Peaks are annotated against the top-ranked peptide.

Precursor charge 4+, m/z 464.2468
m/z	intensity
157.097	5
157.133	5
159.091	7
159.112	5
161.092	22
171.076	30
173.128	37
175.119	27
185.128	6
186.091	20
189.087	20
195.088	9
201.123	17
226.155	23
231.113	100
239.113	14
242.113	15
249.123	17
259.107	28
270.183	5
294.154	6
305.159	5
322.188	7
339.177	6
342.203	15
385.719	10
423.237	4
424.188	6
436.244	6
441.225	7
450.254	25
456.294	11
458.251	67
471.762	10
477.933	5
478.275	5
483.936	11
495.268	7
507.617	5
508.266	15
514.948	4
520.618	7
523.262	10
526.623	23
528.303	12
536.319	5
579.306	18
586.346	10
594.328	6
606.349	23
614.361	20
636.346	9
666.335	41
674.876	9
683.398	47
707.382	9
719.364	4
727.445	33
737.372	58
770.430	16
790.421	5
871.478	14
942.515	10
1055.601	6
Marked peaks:
y1	175.119
y3	458.251
y4	586.346
y5	683.398
y5++	342.203
y6	770.430
y6++	385.719
y7	871.478
y7++	436.244
y8	942.515
y8++	471.762
y9	1055.601
y9++	528.303
y11++	606.349
y12++	674.876
y12+++	450.254
y13+++	483.936
y14+++	507.617
y15+++	526.623
y3-NH3	441.225
b2-H2O	259.107
a2	249.123
int(GVL)	270.183
int(HGV)	294.154
imm(W)	159.091
Suggested sequence: EFGATHGVLATSPKPWR (0.99)
Elemental formula: C85H128N24O23; Precursor error: -0.2 ppm; Cleavages seen: 13 of 16; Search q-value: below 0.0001; Taxon: Ruegeria pomeroyi; Measured neutral mass: 1852.958 Da; Residues the ladder does not order: E1-F2, G7-V8, P15-W16

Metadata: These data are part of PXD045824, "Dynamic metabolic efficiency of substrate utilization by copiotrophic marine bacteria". The study covers Alteromonas macleodii and Ruegeria pomeroyi DSS-3. Recorded for this sample: strain: DSS-3; material: cells; medium: acetate. Proteolysis: trypsin. Data were collected on Orbitrap Fusion.